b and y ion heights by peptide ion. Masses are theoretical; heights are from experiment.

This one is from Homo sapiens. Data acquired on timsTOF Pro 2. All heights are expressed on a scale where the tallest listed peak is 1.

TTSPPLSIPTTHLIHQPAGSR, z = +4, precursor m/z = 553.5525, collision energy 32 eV
290.135 ... 0.79 b3 / 387.187 ... 0.31 b4 / 390.210 ... 0.36 y4 / 484.240 ... 0.37 b5 / 487.262 ... 1.00 y5
489.778 ... 0.47 y9++ / 558.307 ... 0.47 y10++ / 615.321 ... 0.51 y6 / 659.355 ... 0.49 y12++ / 684.356 ... 0.29 b7
707.881 ... 0.85 y13++ / 752.380 ... 0.47 y7 / 764.423 ... 0.50 y14++ / 797.440 ... 0.41 b8 / 807.939 ... 0.52 y15++
865.464 ... 0.25 y8 / 913.008 ... 0.64 y17++ / 978.548 ... 0.48 y9 / 1115.607 ... 0.37 y10

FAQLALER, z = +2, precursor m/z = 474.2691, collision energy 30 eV
304.162 ... 0.96 y2 / 347.171 ... 0.56 b3 / 417.246 ... 1.00 y3 / 488.283 ... 0.99 y4 / 601.367 ... 0.63 y5
729.425 ... 0.98 y6 / 800.462 ... 0.67 y7

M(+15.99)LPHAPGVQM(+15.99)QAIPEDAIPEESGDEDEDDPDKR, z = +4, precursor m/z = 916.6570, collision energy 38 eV
515.294 ... 0.50 y4 / 566.276 ... 0.42 b5 / 611.789 ... 0.32 b11++ / 630.321 ... 0.21 y5 / 647.308 ... 1.00 b12++
703.850 ... 0.35 b13++ / 720.350 ... 0.07 b7 / 819.418 ... 0.21 b8 / 866.843 ... 0.35 y15++ / 947.477 ... 0.23 b9
1129.464 ... 0.28 y20++ / 1187.556 ... 0.29 b22++ / 1293.608 ... 0.20 b12 / 1406.692 ... 0.18 b13